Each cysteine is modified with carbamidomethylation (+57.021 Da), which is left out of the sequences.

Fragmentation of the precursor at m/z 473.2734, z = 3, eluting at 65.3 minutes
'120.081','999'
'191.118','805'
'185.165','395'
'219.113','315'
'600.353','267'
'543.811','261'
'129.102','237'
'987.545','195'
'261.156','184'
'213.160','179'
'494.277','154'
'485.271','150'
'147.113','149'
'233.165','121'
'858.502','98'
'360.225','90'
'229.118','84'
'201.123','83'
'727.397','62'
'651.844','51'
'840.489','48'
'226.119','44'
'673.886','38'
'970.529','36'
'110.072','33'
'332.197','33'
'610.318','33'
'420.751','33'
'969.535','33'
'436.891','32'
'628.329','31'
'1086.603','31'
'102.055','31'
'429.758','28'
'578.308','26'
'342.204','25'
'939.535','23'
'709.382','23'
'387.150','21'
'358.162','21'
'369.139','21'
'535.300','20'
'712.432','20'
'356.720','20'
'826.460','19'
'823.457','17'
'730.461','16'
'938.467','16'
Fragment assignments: 102.06 -> E immonium, 120.08 -> F immonium, 129.10 -> y1-H2O, 147.11 -> y1, 185.17 -> int. LV-CO, 191.12 -> a2, 201.12 -> int. VE-CO, 213.16 -> int. LV, 219.11 -> b2, 229.12 -> int. VE, 261.16 -> y2, 332.20 -> b3, 342.20 -> int. LVE, 356.72 -> y6-NH3 2+, 358.16 -> int. VEE, 360.23 -> y3, 369.14 -> int. EEQ-H2O, 387.15 -> int. EEQ, 420.75 -> y7-H2O 2+, 429.76 -> y7 2+, 485.27 -> y8-H2O 2+, 494.28 -> y8 2+, 535.30 -> y9-NH3 2+, 543.81 -> y9 2+, 600.35 -> y10 2+, 673.89 -> y11 2+, 712.43 -> y6-NH3, 840.49 -> y7-H2O, 858.50 -> y7, 969.54 -> y8-H2O, 970.53 -> y8-NH3, 987.55 -> y8
Proposed peptide: AFLVEEQKIVNK (99%)
Theoretical neutral mass: 1416.7977 Da
Mass error: +0.5 ppm
Matched intensity: 90%
Cleavages seen: 8 of 11
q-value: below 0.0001

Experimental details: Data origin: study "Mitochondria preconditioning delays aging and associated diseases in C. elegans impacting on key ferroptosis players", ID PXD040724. In terms of species, the sample is from Caenorhabditis elegans. Experimental condition: material: whole worms; extract: tryptic digest of worm lysate. Proteolytic enzyme: trypsin. The experiment used Q Exactive as its mass spectrometer.